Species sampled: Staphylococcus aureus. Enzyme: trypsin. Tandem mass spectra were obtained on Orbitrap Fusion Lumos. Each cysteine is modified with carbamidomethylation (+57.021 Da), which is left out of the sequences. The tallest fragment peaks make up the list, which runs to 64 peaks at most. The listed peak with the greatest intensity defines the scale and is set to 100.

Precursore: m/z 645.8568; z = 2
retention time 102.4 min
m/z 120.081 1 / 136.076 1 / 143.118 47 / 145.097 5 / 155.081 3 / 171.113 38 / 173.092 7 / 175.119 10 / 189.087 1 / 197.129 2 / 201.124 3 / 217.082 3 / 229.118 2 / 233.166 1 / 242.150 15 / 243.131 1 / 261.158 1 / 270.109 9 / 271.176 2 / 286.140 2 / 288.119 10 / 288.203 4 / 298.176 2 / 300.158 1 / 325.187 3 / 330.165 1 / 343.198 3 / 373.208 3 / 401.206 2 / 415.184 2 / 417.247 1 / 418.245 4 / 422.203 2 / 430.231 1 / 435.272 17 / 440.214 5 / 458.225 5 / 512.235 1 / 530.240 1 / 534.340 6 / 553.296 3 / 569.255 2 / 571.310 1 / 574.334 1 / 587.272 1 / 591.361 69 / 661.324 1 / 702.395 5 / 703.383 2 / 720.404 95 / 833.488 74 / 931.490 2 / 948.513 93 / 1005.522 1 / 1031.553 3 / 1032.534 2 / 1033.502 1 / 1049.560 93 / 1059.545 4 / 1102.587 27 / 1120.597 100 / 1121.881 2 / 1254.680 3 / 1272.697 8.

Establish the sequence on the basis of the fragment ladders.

Precursor at m/z 645.8568 and 2+, hence neutral mass 1289.699 Da.

Beginning at water plus a proton (19.018), read the y ions from the C-terminus:
y1 175.119: +156.101 = R
y2 288.203: +113.084 = L/I
y3 435.272: +147.069 = F
y4 534.340: +99.068 = V
y5 591.361: +57.021 = G
y6 720.404: +129.043 = E
y7 833.488: +113.084 = L/I
y8 948.513: +115.025 = D
y9 1049.560: +101.047 = T
y10 1120.597: +71.037 = A
Going from the last y ion to the whole peptide (MH+): 170.11 = a gap consistent with A + V, or G + L/I

b ions, from the N-terminus, starting at a proton (1.007):
b2 171.113: +170.106 = a gap consistent with A + V, or G + L/I
b3 242.150: +71.037 = A
b4 343.198: +101.048 = T
b5 458.225: +115.027 = D
b6 571.310: +113.085 = L/I

Result: [170.106]ATDLEGVFLR, incomplete where a mass is shown. Leu and Ile weigh the same, so both are written L.

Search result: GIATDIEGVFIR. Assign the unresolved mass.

170.106 Da is GI, whose residues add up to 170.106.
Total: 1289.698 Da calculated, 1289.699 Da from the precursor.

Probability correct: 0.99
Explained peaks: immonium F = 120.08; a2 = 143.12; int. AT-28 = 145.10; int. AT-18 = 155.08; b2 = 171.11; int. AT = 173.09; y1 = 175.12; int. TD-28 = 189.09; int. DI-28 = 201.12; int. TD = 217.08; int. DI = 229.12; int. FI-28 = 233.17; b3 = 242.15; int. FI = 261.16; int. ATD-18 = 270.11; y2-17 = 271.18; int. EGV = 286.14; int. ATD = 288.12; y2 = 288.20; b4-18 = 325.19; int. TDI = 330.17; b4 = 343.20; int. IATD = 401.21; int. DIEG = 415.18; y7^2 = 417.25; y3-17 = 418.25; a5 = 430.23; y3 = 435.27; b5-18 = 440.21; b5 = 458.23; y4 = 534.34; b6-18 = 553.30; b6 = 571.31; y5-17 = 574.33; y5 = 591.36; y6-18 = 702.40; y6-17 = 703.38; y6 = 720.40; y7 = 833.49; y8-17 = 931.49; y8 = 948.51; y9-18 = 1031.55; y9-17 = 1032.53; y9 = 1049.56; y10-18 = 1102.59; y10 = 1120.60